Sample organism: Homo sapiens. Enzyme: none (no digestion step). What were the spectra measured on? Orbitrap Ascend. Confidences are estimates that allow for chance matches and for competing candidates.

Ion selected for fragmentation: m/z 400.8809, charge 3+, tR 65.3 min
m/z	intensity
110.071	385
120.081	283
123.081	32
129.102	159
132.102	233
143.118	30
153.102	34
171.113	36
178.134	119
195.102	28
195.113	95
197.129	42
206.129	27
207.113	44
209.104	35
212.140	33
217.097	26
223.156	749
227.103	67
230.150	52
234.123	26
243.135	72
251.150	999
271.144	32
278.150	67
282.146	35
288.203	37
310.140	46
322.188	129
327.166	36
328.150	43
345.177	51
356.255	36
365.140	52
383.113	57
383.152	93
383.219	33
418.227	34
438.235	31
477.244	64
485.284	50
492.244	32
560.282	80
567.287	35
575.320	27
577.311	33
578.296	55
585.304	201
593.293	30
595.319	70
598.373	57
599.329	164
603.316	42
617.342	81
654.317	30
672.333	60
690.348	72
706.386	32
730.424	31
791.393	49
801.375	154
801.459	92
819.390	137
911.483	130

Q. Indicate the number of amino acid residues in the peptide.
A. 10 amino acid residues.

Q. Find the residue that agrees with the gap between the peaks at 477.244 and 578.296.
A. Measured gap 101.052 versus residue mass 101.048: a match to threonine (T).

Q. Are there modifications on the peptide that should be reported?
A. No, there is none to report.

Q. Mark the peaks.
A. 132.10: y1, 251.15: b2, 477.24: b4, 578.30: b5, 706.39: b6, 243.14: y2-H2O, 560.28: b5-H2O, 418.23: b7-H2O(2+), 223.16: a2, 212.14: internal TK-H2O, 227.10: internal PE, 230.15: internal TK, 310.14: internal PET-H2O, 328.15: internal PET, 492.24: internal KFSE, 603.32: internal PETKF, 690.35: internal PETKFS, 110.07: imm(H), 120.08: imm(F)

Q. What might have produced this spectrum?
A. HLPETKFSEL
Conf.: firm
Lower-ranked matches: nothing close

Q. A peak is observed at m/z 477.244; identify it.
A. The identity of the m/z 477.244 peak is b4: the first 4 residues (HLPE), charge 1+.